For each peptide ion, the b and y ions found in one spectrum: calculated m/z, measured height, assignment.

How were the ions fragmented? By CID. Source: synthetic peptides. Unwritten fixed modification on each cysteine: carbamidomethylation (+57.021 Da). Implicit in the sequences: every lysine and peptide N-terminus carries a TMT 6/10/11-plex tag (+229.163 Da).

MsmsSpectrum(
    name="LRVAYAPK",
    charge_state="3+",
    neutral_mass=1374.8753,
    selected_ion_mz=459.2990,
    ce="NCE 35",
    msms=[(237.17, 32, "y2 2+"), (250.18, 15, "b2 2+"), (272.69, 2, "y3 2+"), (299.72, 4, "b3 2+"), (335.23, 8, "b4 2+"), (343.25, 4, "b1"), (376.28, 31, "y1"), (416.77, 24, "b5 2+"), (439.27, 20, "y6 2+"), (452.28, 30, "b6 2+"), (473.33, 100, "y2"), (499.36, 1, "b2"), (500.81, 6, "b7 2+"), (517.32, 1, "y7 2+"), (544.37, 16, "y3"), (669.46, 2, "b4"), (707.43, 6, "y4"), (778.47, 4, "y5"), (832.52, 6, "b5"), (877.53, 2, "y6"), (903.56, 15, "b6")]
)

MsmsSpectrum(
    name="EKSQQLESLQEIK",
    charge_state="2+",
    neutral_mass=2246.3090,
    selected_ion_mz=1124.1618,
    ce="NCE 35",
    msms=[(359.21, 7, "b1"), (376.28, 52, "y1"), (473.79, 1, "y6 2+"), (489.36, 53, "y2"), (586.86, 8, "b6 2+"), (618.40, 33, "y3"), (651.38, 14, "b7 2+"), (694.89, 11, "b8 2+"), (716.47, 25, "b2"), (746.46, 30, "y4"), (751.43, 16, "b9 2+"), (766.43, 1, "y11 2+"), (803.50, 12, "b3"), (815.46, 39, "b10 2+"), (859.55, 25, "y5"), (879.99, 100, "b11 2+"), (931.56, 31, "b4"), (936.53, 41, "b12 2+"), (945.06, 64, "y12 2+"), (946.58, 86, "y6"), (1059.62, 62, "b5"), (1075.62, 42, "y7"), (1172.70, 38, "b6"), (1188.70, 30, "y8"), (1301.75, 93, "b7"), (1316.76, 17, "y9"), (1388.78, 25, "b8"), (1444.82, 14, "y10"), (1501.86, 27, "b9"), (1531.85, 30, "y11"), (1629.92, 40, "b10"), (1758.96, 53, "b11"), (1872.05, 50, "b12"), (1889.11, 9, "y12")]
)

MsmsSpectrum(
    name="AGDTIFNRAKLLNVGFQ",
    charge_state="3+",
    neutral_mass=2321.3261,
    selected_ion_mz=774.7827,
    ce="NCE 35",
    msms=[(294.14, 3, "y2"), (301.21, 3, "b1"), (351.17, 1, "y3"), (358.23, 2, "b2"), (450.23, 1, "y4"), (473.26, 47, "b3"), (552.80, 5, "b8 2+"), (564.28, 2, "y5"), (574.30, 4, "b4"), (588.32, 2, "b9 2+"), (677.36, 100, "y6"), (687.39, 11, "b5"), (744.95, 4, "y11 2+"), (766.95, 2, "b10 2+"), (818.48, 3, "y12 2+"), (823.49, 10, "b11 2+"), (834.46, 4, "b6"), (875.02, 3, "y13 2+"), (880.04, 15, "b12 2+"), (925.55, 95, "y14 2+"), (937.06, 54, "b13 2+"), (948.50, 2, "b7"), (983.06, 3, "y15 2+"), (986.59, 16, "b14 2+"), (1011.57, 17, "y16 2+"), (1015.10, 50, "b15 2+"), (1088.64, 28, "b16 2+"), (1147.70, 2, "y8"), (1175.64, 1, "b9"), (1218.74, 3, "y9")]
)